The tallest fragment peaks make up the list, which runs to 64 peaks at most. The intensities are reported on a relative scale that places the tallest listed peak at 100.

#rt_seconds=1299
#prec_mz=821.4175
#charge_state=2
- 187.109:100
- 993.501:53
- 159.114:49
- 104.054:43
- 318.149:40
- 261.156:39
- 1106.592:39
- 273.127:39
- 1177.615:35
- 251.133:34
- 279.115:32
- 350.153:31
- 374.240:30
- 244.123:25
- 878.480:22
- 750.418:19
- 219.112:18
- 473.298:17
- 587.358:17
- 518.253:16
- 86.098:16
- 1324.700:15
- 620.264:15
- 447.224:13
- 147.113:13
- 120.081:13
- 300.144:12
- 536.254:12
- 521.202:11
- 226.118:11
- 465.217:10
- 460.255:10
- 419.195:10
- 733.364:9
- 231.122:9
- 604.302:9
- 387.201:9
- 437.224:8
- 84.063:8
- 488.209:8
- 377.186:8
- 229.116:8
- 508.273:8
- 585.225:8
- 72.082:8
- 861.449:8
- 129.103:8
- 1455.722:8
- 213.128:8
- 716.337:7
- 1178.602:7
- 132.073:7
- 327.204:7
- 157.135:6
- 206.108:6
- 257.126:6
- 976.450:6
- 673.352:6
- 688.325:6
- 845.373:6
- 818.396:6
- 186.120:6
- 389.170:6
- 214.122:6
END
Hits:
- SVMFAIDQYNVINK, confident
Calculated monoisotopic mass: 1640.8232 Da
Mass error: -1.7 ppm
Matched intensity: 76%
Cleavages seen: 12 of 13
Protein's organism: Apis mellifera
Precursor neutral mass: 1640.820 Da
Stretches of unproven order: S1-V2
Marked peaks:
y1+	147.11
y2+	261.16
y3+	374.24
y4+	473.30
y5+	587.36
y6+	750.42
y7+	878.48
y8+	993.50
y9+	1106.59
y10+	1177.62
y11+	1324.70
y12+	1455.72
b2+	187.11
b3+	318.15
b4+	465.22
b5+	536.25
y1-H2O+	129.10
y2-NH3+	244.12
y7-NH3+	861.45
b3-H2O+	300.14
b5-H2O+	518.25
a2+	159.11
a4+	437.22
internal NV-CO	186.12
internal NV	214.12
internal FA	219.11
internal ID	229.12
internal MF	279.12
internal NVI	327.20
internal MFA	350.15
internal YNV	377.19
internal FAID	447.22
internal DQYN	521.20
V immonium	72.08
L/I immonium	86.10
M immonium	104.05
F immonium	120.08
y10+ isotope	1178.60

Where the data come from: organism=Apis mellifera. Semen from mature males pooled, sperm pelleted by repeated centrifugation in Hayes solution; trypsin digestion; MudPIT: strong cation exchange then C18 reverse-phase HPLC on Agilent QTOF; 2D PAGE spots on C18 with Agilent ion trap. Conditions of this sample: material: sperm; time: adult male, 2-3 weeks after emergence; method: MudPIT, strong cation exchange then C18, Agilent QTOF. The digesting enzyme was trypsin.